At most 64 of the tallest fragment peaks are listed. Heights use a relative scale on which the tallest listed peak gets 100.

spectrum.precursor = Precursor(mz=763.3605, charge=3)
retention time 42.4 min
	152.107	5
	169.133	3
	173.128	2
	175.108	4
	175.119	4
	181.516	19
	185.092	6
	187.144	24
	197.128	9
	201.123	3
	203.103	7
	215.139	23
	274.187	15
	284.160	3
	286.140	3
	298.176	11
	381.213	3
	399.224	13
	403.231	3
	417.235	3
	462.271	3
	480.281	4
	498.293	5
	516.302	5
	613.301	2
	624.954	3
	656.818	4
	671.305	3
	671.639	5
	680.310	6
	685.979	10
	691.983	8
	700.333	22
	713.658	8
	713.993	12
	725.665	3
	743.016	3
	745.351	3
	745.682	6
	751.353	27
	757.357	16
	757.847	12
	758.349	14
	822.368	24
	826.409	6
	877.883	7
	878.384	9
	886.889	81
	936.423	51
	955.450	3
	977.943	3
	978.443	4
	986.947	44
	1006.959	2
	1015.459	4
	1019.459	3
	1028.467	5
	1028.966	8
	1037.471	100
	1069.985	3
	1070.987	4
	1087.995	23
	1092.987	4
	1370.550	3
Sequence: LTTTVEEDSSNREFFEEVR
Assignment confidence: very strong
Competing matches: -
PTMs: none
Formula: C97H150N26O38
Calculated monoisotopic mass: 2287.0604 Da
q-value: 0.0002
Protein match: Dynein regulatory complex protein 10 (DRC10, A8J0N6)
Ion assignments:
	152.107	5 [?]
	169.133	3 [?]
	173.128	2 [int. TV-CO]
	175.108	4 [int. TT-CO]
	175.119	4 [y(1)]
	181.516	19 [?]
	185.092	6 [int. TT-H2O]
	187.144	24 [a(2)]
	197.128	9 [b(2)-H2O]
	201.123	3 [int. TV]
	203.103	7 [int. TT]
	215.139	23 [b(2)]
	274.187	15 [y(2)]
	284.160	3 [?]
	286.140	3 [?]
	298.176	11 [b(3)-H2O]
	381.213	3 [?]
	399.224	13 [b(4)-H2O]
	403.231	3 [y(3)]
	417.235	3 [b(4)]
	462.271	3 [?]
	480.281	4 [?]
	498.293	5 [b(5)-H2O]
	516.302	5 [b(5)]
	613.301	2 [y(9)²⁺]
	624.954	3 [?]
	656.818	4 [y(10)²⁺]
	671.305	3 [?]
	671.639	5 [?]
	680.310	6 [?]
	685.979	10 [?]
	691.983	8 [y(17)³⁺]
	700.333	22 [y(11)²⁺]
	713.658	8 [?]
	713.993	12 [?]
	725.665	3 [y(18)³⁺]
	743.016	3 [?]
	745.351	3 [?]
	745.682	6 [?]
	751.353	27 [?]
	757.357	16 [prec-H2O³⁺]
	757.847	12 [y(12)²⁺]
	758.349	14 [y(12)²⁺ isotope]
	822.368	24 [y(13)²⁺]
	826.409	6 [y(6)]
	877.883	7 [y(14)-H2O²⁺]
	878.384	9 [y(14)-NH3²⁺]
	886.889	81 [y(14)²⁺]
	936.423	51 [y(15)²⁺]
	955.450	3 [y(7)]
	977.943	3 [y(16)-H2O²⁺]
	978.443	4 [y(16)-H2O²⁺ isotope]
	986.947	44 [y(16)²⁺]
	1006.959	2 [?]
	1015.459	4 [?]
	1019.459	3 [?]
	1028.467	5 [y(17)-H2O²⁺]
	1028.966	8 [y(17)-NH3²⁺]
	1037.471	100 [y(17)²⁺]
	1069.985	3 [?]
	1070.987	4 [?]
	1087.995	23 [y(18)²⁺]
	1092.987	4 [?]
	1370.550	3 [?]

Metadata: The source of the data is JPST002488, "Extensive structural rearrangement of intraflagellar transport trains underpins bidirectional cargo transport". The sample is from Chlamydomonas reinhardtii. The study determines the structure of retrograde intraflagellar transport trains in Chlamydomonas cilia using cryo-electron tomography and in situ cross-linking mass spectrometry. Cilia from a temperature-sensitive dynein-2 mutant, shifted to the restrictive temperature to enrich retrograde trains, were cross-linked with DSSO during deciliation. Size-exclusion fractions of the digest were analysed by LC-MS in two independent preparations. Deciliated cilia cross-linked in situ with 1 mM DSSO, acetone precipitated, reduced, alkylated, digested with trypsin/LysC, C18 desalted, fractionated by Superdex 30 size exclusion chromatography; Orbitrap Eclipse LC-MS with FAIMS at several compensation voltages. Experimental condition: strain: CC-4422 (dhc1b-3, mt+); genotype: dhc1b-3 temperature-sensitive dynein-2 heavy chain mutant; material: cilia; treatment: 34 °C for 10 hours, in situ DSSO cross-linking; medium: Tris-acetate-phosphate (TAP); extract: DSSO cross-linked peptides, size exclusion chromatography fraction; fraction: SEC C4. The protease here was trypsin. Acquisition was done on Orbitrap Eclipse.